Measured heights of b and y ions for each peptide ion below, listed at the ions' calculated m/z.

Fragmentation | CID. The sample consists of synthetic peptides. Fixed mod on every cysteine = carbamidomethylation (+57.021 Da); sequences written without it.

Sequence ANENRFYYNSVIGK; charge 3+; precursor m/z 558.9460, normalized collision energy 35
186.087 <5> "b2"
204.134 <5> "y2"
293.141 <2> "b5++"
309.184 <5> "y6++"
315.130 <4> "b3"
317.218 <8> "y3"
366.675 <4> "b6++"
390.716 <16> "y7++"
416.287 <6> "y4"
448.206 <22> "b7++"
472.248 <9> "y8++"
503.319 <16> "y5"
529.738 <18> "b8++"
545.782 <3> "y9++"
585.274 <3> "b5"
586.760 <7> "b9++"
617.362 <33> "y6"
623.833 <3> "y10++"
630.276 <4> "b10++"
679.810 <8> "b11++"
680.854 <31> "y11++"
732.342 <5> "b6"
736.352 <32> "b12++"
745.375 <100> "y12++"
764.863 <3> "b13++"
780.425 <45> "y7"
802.397 <11> "y13++"
895.406 <8> "b7"
943.488 <6> "y8"
1058.469 <3> "b8"

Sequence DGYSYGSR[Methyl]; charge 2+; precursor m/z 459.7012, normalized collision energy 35
173.056 <1> "b2"
189.135 <4> "y1"
276.167 <4> "y2"
292.145 <2> "y5++"
333.188 <43> "y3"
336.119 <40> "b3"
373.677 <16> "y6++"
402.188 <2> "y7++"
423.151 <21> "b4"
496.251 <36> "y4"
583.283 <100> "y5"
586.214 <10> "b5"
643.236 <2> "b6"
730.268 <3> "b7"
746.347 <5> "y6"

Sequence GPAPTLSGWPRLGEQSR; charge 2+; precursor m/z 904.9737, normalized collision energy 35
262.151 <2> "y2"
323.171 <1> "b4"
390.210 <29> "y3"
424.219 <4> "b5"
471.759 <5> "y8++"
519.252 <12> "y4"
537.303 <6> "b6"
560.799 <4> "b11++"
564.799 <5> "y9++"
576.274 <17> "y5"
593.310 <24> "y10++"
617.341 <2> "b12++"
624.335 <12> "b7"
636.826 <16> "y11++"
645.851 <4> "b13++"
681.357 <9> "b8"
689.358 <28> "y6"
693.368 <11> "y12++"
710.373 <5> "b14++"
743.892 <5> "y13++"
774.402 <26> "b15++"
792.418 <100> "y14++"
817.918 <15> "b16++"
827.937 <63> "y15++"
845.459 <6> "y7"
867.436 <22> "b9"
876.463 <66> "y16++"
942.512 <16> "y8"
1120.590 <11> "b11"
1128.591 <4> "y9"
1185.612 <6> "y10"
1233.674 <9> "b12"
1272.644 <9> "y11"
1290.695 <7> "b13"
1385.728 <9> "y12"
1419.738 <44> "b14"
1547.797 <5> "b15"
1583.829 <1> "y14"
1634.828 <12> "b16"
1654.866 <2> "y15"

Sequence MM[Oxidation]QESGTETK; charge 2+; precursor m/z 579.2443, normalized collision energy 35
248.160 <11> "y2"
279.083 <19> "b2"
377.203 <4> "y3"
407.142 <8> "b3"
440.206 <1> "y8++"
478.251 <3> "y4"
513.724 <39> "y9++"
535.272 <19> "y5"
536.184 <18> "b4"
622.304 <33> "y6"
623.216 <14> "b5"
751.347 <26> "y7"
781.286 <3> "b7"
879.405 <100> "y8"
910.328 <5> "b8"
1011.376 <5> "b9"
1026.441 <7> "y9"

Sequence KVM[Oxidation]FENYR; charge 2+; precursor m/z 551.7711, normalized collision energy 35
228.171 <10> "b2"
338.182 <7> "y2"
375.206 <7> "b3"
438.189 <3> "y6++"
452.225 <27> "y3"
487.724 <13> "y7++"
522.274 <7> "b4"
581.268 <17> "y4"
651.317 <10> "b5"
728.336 <67> "y5"
765.360 <3> "b6"
875.372 <100> "y6"
928.423 <7> "b7"
974.440 <80> "y7"

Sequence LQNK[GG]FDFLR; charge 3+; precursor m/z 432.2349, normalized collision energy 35
175.119 <9> "y1"
218.139 <3> "y3++"
242.150 <19> "b2"
275.653 <7> "y4++"
288.203 <21> "y2"
299.669 <18> "b4++"
349.187 <11> "y5++"
356.193 <12> "b3"
373.203 <39> "b5++"
435.271 <3> "y3"
470.256 <9> "y6++"
504.251 <11> "b7++"
527.277 <45> "y7++"
550.298 <100> "y4"
560.793 <4> "b8++"
591.307 <15> "y8++"
598.331 <13> "b4"
697.367 <21> "y5"
745.399 <5> "b5"
860.426 <2> "b6"

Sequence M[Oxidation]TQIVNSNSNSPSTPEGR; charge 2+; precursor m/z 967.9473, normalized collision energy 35
377.149 <7> "b3"
458.236 <78> "y4"
490.233 <15> "b4"
559.283 <16> "y5"
589.301 <17> "b5"
646.315 <3> "y6"
703.344 <8> "b6"
743.368 <100> "y7"
790.376 <6> "b7"
830.400 <29> "y8"
843.906 <9> "y16++"
894.430 <1> "y17++"
904.419 <8> "b8"
944.443 <9> "y9"
991.451 <3> "b9"
1031.475 <19> "y10"
1105.494 <12> "b10"
1145.518 <13> "y11"
1192.526 <35> "b11"
1232.550 <21> "y12"
1289.579 <2> "b12"
1346.593 <50> "y13"
1376.611 <6> "b13"
1445.661 <30> "y14"
1477.659 <30> "b14"
1558.746 <8> "y15"
1686.804 <2> "y16"
1703.754 <5> "b16"
1760.776 <2> "b17"

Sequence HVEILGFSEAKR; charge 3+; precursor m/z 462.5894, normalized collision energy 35
175.119 <10> "y1"
187.629 <3> "y3++"
237.135 <16> "b2"
252.150 <3> "y4++"
295.666 <17> "y5++"
296.676 <3> "b5++"
303.214 <7> "y2"
325.187 <3> "b6++"
366.177 <5> "b3"
369.201 <17> "y6++"
374.251 <24> "y3"
397.711 <16> "y7++"
398.721 <12> "b7++"
442.237 <43> "b8++"
454.253 <100> "y8++"
479.261 <22> "b4"
503.294 <21> "y4"
510.795 <10> "y9++"
542.277 <5> "b10++"
575.317 <67> "y10++"
590.326 <45> "y5"
592.345 <74> "b5"
606.325 <7> "b11++"
624.851 <28> "y11++"
649.367 <55> "b6"
737.394 <9> "y6"
794.416 <21> "y7"
796.435 <10> "b7"
883.467 <3> "b8"
907.500 <3> "y8"

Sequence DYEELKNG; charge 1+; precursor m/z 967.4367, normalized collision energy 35
279.098 <4> "b2"
318.177 <13> "y3"
408.140 <13> "b3"
431.261 <14> "y4"
537.183 <63> "b4"
560.304 <10> "y5"
650.267 <100> "b5"
689.346 <9> "y6"
778.362 <10> "b6"
852.410 <49> "y7"
892.405 <94> "b7"

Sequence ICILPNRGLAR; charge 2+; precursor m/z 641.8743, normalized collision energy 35
246.156 <29> "y2"
274.122 <100> "b2"
359.240 <4> "y3"
387.206 <93> "b3"
392.233 <18> "y7++"
416.262 <27> "y4"
448.775 <20> "y8++"
462.758 <2> "b8++"
500.290 <11> "b4"
505.317 <33> "y9++"
519.300 <4> "b9++"
554.818 <7> "b10++"
572.363 <7> "y5"
585.332 <47> "y10++"
597.343 <64> "b5"
686.406 <4> "y6"
783.458 <38> "y7"
867.487 <18> "b7"
896.542 <16> "y8"
924.508 <4> "b8"
1009.627 <16> "y9"
1037.592 <9> "b9"
1108.630 <76> "b10"